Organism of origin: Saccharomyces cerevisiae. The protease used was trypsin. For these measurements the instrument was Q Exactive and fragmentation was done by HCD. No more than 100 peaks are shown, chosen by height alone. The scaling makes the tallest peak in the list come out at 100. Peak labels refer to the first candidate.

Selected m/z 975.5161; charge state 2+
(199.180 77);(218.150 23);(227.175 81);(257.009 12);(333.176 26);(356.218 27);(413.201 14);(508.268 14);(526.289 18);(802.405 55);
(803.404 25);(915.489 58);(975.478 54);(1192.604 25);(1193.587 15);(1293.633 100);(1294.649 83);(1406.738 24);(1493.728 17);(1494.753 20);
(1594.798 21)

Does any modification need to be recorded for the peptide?
Negative.

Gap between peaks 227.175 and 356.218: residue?
The gap is 129.043, which matches glutamate (E), residue mass 129.043.

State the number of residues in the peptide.
A total of 17 residues.

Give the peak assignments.
a_2	199.18
y_2	218.15
b_2	227.18
y_3	333.18
b_3	356.22
b_5-H2O	526.29
y_7	802.41
y_7 iso1	803.40
y_8	915.49
y_10	1192.60
y_11	1293.63
y_12	1406.74
y_14	1594.80

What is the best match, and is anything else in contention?
ILETSITNYINNQIDAK
How sure: confident
Close rivals: -

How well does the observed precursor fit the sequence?
The computed m/z is 975.5126; the error is therefore +3.6 ppm.

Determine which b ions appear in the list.
b2 and b3.

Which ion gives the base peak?
At m/z 1293.633: y_11, corresponding to the last 11 residues (TNYINNQIDAK), charge 1+.